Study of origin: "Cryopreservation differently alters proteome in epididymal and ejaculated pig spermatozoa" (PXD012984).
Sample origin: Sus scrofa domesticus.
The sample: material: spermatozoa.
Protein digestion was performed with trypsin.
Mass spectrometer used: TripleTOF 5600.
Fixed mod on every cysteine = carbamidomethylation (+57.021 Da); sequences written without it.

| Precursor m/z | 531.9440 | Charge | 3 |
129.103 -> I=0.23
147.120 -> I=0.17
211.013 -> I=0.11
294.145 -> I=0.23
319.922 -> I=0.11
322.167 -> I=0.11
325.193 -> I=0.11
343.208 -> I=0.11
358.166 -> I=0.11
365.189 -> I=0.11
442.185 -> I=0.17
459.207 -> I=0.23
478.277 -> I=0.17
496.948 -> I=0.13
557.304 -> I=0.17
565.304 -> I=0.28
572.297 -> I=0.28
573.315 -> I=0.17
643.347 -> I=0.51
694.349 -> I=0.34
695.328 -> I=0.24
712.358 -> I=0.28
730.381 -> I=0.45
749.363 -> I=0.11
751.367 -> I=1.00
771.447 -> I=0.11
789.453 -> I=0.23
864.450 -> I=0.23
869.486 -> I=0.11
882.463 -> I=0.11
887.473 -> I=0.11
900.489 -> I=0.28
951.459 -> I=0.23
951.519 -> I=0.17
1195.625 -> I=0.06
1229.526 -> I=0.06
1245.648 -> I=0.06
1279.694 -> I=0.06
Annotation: {"y7": 751.367, "b6": 643.347, "b7": 730.381, "y6": 694.349, "b5": 572.297, "b7-H2O": 712.358, "y5": 565.304, "b9": 900.489, "y1-H2O": 129.103, "y2": 294.145, "y8": 864.450, "b4-NH3": 442.185, "y4": 478.277, "y3": 365.189, "b9-H2O": 882.463}
Hits:
- KSENIASLGESLAM(+15.99)K 99%
Modified residues: oxidation on M14
Molecular formula: C66H116N18O25S
Bonds covered: 9 of 14
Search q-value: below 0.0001
Protein's organism: Sus scrofa
Neutral mass: 1592.810 Da